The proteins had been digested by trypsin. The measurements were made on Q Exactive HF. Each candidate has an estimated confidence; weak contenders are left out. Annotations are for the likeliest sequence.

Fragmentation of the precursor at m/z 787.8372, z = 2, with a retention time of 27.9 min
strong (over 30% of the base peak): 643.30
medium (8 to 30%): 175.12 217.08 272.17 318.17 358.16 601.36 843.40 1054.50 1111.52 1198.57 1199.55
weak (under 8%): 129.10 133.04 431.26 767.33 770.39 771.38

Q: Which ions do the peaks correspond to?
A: {"y5": 643.30, "y9": 1054.50, "y10": 1111.52, "y1": 175.12, "y2": 272.17, "y11": 1198.57, "b2": 217.08, "y7": 843.40, "C(cam) immonium": 133.04}

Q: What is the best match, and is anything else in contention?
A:
1. SEC[+57.0215]SGPNSLPC[+57.0215]NPR (99%)